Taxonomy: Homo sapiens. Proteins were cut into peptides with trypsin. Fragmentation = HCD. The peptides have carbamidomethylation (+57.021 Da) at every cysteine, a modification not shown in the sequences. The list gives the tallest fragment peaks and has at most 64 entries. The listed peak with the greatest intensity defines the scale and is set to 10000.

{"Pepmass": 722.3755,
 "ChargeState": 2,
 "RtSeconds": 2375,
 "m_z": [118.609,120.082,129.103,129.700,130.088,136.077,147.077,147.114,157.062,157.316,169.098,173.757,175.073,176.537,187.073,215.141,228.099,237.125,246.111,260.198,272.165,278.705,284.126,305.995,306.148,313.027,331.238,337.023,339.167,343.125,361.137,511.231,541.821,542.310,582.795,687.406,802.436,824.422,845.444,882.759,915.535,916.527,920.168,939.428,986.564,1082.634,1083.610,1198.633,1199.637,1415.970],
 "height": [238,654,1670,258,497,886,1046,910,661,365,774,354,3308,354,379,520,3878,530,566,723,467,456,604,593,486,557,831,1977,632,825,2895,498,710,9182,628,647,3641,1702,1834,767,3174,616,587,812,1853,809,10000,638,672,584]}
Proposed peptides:
* SSADPALN[+0.9840]QEVALK 0.95
Mods: deamidation on N8
Molecular formula: C61H102N16O24
Theoretical neutral mass: 1442.7253 Da
Precursor mass error: +7.7 ppm
Share of listed intensity explained: 72%
Backbone bonds with an ion: 10 of 13
From protein: Hypoxia-inducible factor 1-alpha (HIF1A, Q16665)
Residues: 464-477
Species: Homo sapiens
Neutral mass: 1442.736 Da
Stretches of unproven order: Q9-V11
Peak annotations:
  1083.610 y10
  542.310 y10 2+
  228.099 b3-H2O
  802.436 y7
  175.073 b2
  915.535 y8
  361.137 b4
  986.564 y9
  129.103 y1-H2O
  147.077 a2
  147.114 y1
  331.238 y3
  343.125 b4-H2O
  169.098 int. PA
  260.198 y2
  1199.637 y11 M+1
  157.062 b2-H2O
  687.406 y6
  1198.633 y11
  284.126 int. ADP
  246.111 b3
  130.088 y1-NH3
  187.073 int. AD